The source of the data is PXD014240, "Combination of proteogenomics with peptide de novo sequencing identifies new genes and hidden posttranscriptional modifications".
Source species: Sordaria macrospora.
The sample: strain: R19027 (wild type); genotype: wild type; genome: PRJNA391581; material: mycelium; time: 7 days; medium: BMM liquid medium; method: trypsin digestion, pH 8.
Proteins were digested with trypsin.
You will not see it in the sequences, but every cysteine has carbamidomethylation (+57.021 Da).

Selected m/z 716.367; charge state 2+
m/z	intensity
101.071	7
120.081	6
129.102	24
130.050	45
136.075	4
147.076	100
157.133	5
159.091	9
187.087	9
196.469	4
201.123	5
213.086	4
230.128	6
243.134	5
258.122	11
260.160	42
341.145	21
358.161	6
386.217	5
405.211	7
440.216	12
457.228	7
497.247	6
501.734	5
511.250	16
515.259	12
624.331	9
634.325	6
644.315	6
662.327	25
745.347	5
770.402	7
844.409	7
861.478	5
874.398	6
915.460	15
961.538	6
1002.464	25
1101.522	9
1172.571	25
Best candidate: AWKEFPDQVAIQ, very high
Modifications: none
Matched intensity: 81%
Source protein: Alpha-1,4 glucan phosphorylase (SMACR_09126, A0A8S8ZGG3)
Residues: 375-386
Neutral mass: 1430.719 Da
Order not shown by the fragments: A1-W2, P6-D7
Peak assignments:
101.071	7	immonium Q
120.081	6	immonium F
129.102	24	unknown
130.050	45	y1-17
136.075	4	unknown
147.076	100	y1
157.133	5	unknown
159.091	9	immonium W
187.087	9	unknown
196.469	4	unknown
201.123	5	unknown
213.086	4	int. PD
230.128	6	a2
243.134	5	y2-17
258.122	11	b2
260.160	42	y2
341.145	21	int. PDQ
358.161	6	unknown
386.217	5	b3
405.211	7	int. KEF
440.216	12	int. PDQV
457.228	7	unknown
497.247	6	b4-18
501.734	5	b8^2
511.250	16	int. PDQVA
515.259	12	b4
624.331	9	int. PDQVAI
634.325	6	b11-18^2
644.315	6	b5-18
662.327	25	b5
745.347	5	unknown
770.402	7	y7
844.409	7	unknown
861.478	5	unknown
874.398	6	b7
915.460	15	unknown
961.538	6	unknown
1002.464	25	b8
1101.522	9	b9
1172.571	25	b10